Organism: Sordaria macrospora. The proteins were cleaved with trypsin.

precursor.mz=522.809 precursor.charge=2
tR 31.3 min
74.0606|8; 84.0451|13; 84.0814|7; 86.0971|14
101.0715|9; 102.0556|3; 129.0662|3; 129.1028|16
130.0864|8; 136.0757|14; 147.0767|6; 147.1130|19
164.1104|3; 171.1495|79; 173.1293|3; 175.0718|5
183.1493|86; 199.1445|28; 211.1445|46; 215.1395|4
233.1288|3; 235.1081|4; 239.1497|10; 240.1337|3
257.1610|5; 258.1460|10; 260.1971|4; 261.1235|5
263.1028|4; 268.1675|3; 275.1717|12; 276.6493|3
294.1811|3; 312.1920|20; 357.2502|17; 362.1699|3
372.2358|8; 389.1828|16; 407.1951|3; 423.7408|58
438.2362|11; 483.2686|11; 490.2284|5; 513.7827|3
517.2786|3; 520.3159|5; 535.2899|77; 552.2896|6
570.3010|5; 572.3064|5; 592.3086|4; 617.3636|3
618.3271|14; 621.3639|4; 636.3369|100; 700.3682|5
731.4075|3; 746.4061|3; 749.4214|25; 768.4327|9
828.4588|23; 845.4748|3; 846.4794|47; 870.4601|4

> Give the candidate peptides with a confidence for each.
VVPITPYQK
ID confidence: 0.99

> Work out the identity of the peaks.
immonium T 74.0606, immonium Q-NH3 84.0451, immonium K-NH3 84.0814, immonium L/I 86.0971, immonium Q 101.0715, y1-H2O 129.1028, y1-NH3 130.0864, immonium Y 136.0757, y1 147.1130, a2 171.1495, internal-PI-CO 183.1493, b2 199.1445, internal-PI 211.1445, internal-IT 215.1395, internal-PY-CO 233.1288, y2-H2O 257.1610, y2-NH3 258.1460, internal-PY 261.1235, y2 275.1717, internal-PIT-H2O 294.1811, internal-PIT 312.1920, internal-TPY 362.1699, internal-PYQ 389.1828, y7^2 423.7408, y3 438.2362, internal-TPYQ 490.2284, y4-H2O 517.2786, y4 535.2899, internal-PITPY 572.3064, y5-H2O 618.3271, y5 636.3369, internal-PITPYQ 700.3682, y6-H2O 731.4075, y6 749.4214, y7-H2O 828.4588, y7 846.4794
Probably mixed in: RTPQSTQFTYPLK (3+), giving y2 260.1971, y3 357.2502, b4 483.2686, y4 520.3159, b5 570.3010, y5 621.3639, y6 768.4327